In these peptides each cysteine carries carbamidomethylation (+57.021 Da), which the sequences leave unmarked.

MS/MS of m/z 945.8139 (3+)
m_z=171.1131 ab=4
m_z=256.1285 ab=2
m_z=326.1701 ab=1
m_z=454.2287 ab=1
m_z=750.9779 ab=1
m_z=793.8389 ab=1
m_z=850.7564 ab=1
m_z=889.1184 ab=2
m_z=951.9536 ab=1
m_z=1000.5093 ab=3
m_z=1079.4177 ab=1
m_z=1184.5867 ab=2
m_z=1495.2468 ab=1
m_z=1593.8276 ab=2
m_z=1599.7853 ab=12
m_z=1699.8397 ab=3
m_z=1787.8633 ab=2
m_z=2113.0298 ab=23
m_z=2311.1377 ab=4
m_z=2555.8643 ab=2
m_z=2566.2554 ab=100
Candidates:
1. VAVPTGPTPLDSTPPGGGPHPLTGQEEAR 0.90
Molecular formula: C123H195N35O42
Calculated mass: 2834.4199 Da
Cleavages seen: 9 of 28
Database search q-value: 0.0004
Protein match: Ubiquitin carboxyl-terminal hydrolase 19 (Usp19, Q3UJD6)
Position in protein: 437-465
Protein's organism: Mus musculus
Precursor neutral mass: 2834.420 Da
Order taken from the database: V1-A2, P4-T5, P7-T8, P9-L10, S12-T13, P14-H20, P21-R29
Peak identities: 1000.5093: y9, 1599.7853: y16, 1787.8633: y18 +ST, 951.9536: y19²⁺ +D, 2113.0298: y21 +PL, 2311.1377: y23 +PT, 1184.5867: y24²⁺ +G, 2566.2554: y26 +PT, 889.1184: y27³⁺ +V, 171.1131: b2 +VA, 256.1285: int. PTG, 326.1701: int. PLD, 454.2287: int. PTGPT

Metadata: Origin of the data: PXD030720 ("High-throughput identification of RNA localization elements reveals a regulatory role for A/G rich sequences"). Organism: Mus musculus. Recorded for this sample: material: RNA pull-down eluate from differentiated neuronal cell lysate; extract: desthiobiotinylated RNA affinity purification. Cleavage enzyme: trypsin. These spectra were measured on Q Exactive HF. These are deconvoluted peaks, so an ion of higher charge, the precursor included, can appear at its 1+ m/z.